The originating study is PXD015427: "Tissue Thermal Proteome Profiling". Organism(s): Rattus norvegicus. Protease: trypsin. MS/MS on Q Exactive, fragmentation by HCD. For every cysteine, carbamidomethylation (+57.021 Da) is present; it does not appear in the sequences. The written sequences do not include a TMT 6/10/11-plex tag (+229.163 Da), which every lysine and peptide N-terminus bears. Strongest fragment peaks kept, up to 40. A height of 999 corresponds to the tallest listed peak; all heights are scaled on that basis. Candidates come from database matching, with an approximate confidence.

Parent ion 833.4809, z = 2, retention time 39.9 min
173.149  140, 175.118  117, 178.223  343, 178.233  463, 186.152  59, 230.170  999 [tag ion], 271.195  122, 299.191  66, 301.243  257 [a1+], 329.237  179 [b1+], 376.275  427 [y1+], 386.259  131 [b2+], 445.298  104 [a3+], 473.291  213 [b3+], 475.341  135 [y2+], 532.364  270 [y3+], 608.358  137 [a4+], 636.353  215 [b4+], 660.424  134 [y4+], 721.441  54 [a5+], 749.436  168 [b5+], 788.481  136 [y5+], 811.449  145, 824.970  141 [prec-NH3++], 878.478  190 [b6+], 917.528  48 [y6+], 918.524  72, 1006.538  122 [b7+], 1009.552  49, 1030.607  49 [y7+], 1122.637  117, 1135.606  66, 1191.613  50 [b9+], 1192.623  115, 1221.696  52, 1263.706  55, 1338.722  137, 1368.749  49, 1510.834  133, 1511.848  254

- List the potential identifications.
  VGSYLEQQGVK
Confidence: very high, 99%

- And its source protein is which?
  thioredoxin-disulfide reductase (NADPH) (Txnrd3, A0A0G2K0G3), residues 236 to 246; the same sequence is also encoded elsewhere (other genes: 1).

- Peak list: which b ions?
  b1, b2, b3, b4, b5, b6, b7 and b9.

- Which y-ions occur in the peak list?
  y1, y2, y3, y4, y5, y6 and y7.